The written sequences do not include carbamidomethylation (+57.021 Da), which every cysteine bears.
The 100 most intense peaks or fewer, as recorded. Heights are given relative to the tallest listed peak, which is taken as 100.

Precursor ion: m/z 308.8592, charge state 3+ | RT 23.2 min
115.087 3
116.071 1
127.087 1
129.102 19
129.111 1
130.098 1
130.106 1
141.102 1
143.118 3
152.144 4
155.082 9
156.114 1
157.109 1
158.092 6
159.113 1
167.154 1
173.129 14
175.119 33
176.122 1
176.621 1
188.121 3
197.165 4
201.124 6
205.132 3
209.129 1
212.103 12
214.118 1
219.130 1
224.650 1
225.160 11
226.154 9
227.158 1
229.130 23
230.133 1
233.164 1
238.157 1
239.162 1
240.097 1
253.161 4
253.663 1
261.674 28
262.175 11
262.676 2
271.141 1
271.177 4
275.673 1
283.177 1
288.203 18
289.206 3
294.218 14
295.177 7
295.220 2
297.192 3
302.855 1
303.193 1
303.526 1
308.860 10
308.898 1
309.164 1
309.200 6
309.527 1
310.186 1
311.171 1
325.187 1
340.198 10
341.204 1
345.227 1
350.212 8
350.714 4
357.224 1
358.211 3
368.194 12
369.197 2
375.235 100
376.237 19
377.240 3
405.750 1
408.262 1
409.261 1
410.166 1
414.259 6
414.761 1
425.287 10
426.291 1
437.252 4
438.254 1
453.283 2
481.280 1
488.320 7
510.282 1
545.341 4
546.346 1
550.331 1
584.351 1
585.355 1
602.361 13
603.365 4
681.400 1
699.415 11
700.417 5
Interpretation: PKPGGLSLR
Chance of being right: 0.99
Other possibilities: -
Mass error: +0.6 ppm
Matched intensity: 64%
Bond coverage: 8 of 8
Protein: Carbohydrate sulfotransferase 14 (CHST14, Q8NCH0)
Position in protein: 88-96
Observed mass: 923.556 Da
Order not shown by the fragments: none
Peak annotations:
127.087: internal PG-CO
155.082: internal PG
157.109: y1-H2O
158.092: y1-NH3
173.129: internal LS-CO
175.119: y1
176.122: y1 iso1
188.121: y3++
201.124: internal LS
209.129: b2-NH3
212.103: internal PGG
219.130: b5++
226.154: b2
227.158: b2 iso1
271.177: y2-NH3
275.673: b6++
283.177: internal KPG
288.203: y2
289.206: y2 iso1
302.855: precursor-H2O+++
303.193: precursor-H2O+++ iso1
303.526: precursor-H2O+++ iso2
308.860: precursor+++
325.187: internal PGGL
340.198: internal KPGG
341.204: internal KPGG iso1
350.212: y7++
350.714: y7++ iso1
357.224: y3-H2O
358.211: y3-NH3
375.235: y3
376.237: y3 iso1
377.240: y3 iso2
405.750: y8-NH3++
414.259: y8++
414.761: y8++ iso1
437.252: b5
438.254: b5 iso1
488.320: y4
545.341: y5
546.346: y5 iso1
550.331: b6
584.351: y6-H2O
585.355: y6-H2O iso1
602.361: y6
603.365: y6 iso1
681.400: y7-H2O
699.415: y7
700.417: y7 iso1

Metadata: The specimen is from Homo sapiens. Ion dissociation was performed by HCD.